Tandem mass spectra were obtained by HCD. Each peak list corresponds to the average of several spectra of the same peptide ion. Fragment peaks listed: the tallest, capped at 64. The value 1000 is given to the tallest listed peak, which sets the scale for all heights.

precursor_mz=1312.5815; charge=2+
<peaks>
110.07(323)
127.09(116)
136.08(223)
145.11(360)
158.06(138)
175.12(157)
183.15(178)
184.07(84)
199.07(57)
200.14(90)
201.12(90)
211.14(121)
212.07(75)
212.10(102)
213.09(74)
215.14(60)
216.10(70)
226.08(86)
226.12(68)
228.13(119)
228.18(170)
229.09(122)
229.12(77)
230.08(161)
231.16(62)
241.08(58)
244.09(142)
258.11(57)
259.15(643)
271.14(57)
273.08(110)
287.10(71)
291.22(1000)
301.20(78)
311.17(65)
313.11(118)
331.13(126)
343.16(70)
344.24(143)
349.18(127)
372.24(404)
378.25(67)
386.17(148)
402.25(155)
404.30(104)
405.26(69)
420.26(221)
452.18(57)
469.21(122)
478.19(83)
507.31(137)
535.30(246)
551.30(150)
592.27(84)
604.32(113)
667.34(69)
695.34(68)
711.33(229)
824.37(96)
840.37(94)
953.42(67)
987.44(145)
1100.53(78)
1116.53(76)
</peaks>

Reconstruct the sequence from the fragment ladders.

Precursor record: m/z 1312.5815 | charge 2+ | neutral mass 2623.148 Da.

y ions in order from the C-terminus, measured from water plus a proton (19.018):
y1 291.22: +272.20 = K(+144.10)
y2 420.26: +129.04 = E
y3 551.30: +131.04 = M
y? 711.33: +160.03 = possibly C + G
y? 840.37: +129.04 = E
y? 987.44: +147.07 = F
y? 1100.53: +113.09 = L/I
What remains between the final y ion and the whole peptide (MH+)? 1523.63 = residues not identified by this step

From a start of one proton (1.007), the b ions read from the N-terminal end:
b1 259.15: +258.14 = N with the terminal +144.10
b2 372.24: +113.09 = L/I
b3 535.30: +163.06 = Y
b? 695.34: +160.04 = possibly C + G
b? 824.37: +129.03 = E
b? 953.42: +129.05 = E

Between the cleavages of b 953.42 and y 1100.53, by the precursor mass: 571.21 = residues not identified by this step

The steps fix (itraq4)-NLY{160.04}EE{571.21}LFE{160.03}MEK(itraq4), where a mass stands for residues that they leave open. Each L may be isoleucine.

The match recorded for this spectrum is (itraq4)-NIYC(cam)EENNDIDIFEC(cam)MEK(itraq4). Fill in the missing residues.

The gap of 160.04 is C(cam), calculated 160.031.
The gap of 571.21 is NNDID, calculated 571.224.
The gap of 160.03 is C(cam), calculated 160.031.
Calculated mass 2623.148 Da; observed 2623.148 Da.

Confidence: 99%
Assignments: y1+ 291.22, y2+ 420.26, y3+ 551.30, y4+ 711.33, y5+ 840.37, y6+ 987.44, y7+ 1100.53, b1+ 259.15, b2+ 372.24, b3+ 535.30, b4+ 695.34, b5+ 824.37, b6+ 953.42, y2-H2O+ 402.25, a1+ 231.16, a2+ 344.24, a3+ 507.31, a4+ 667.34, DI-CO internal 201.12, EN-CO internal 216.10, EN-H2O internal 226.08, NN internal 229.09, DI internal 229.12, ND internal 230.08, EN internal 244.09, NDI internal 343.16, immonium Y 136.08, tag ion 145.11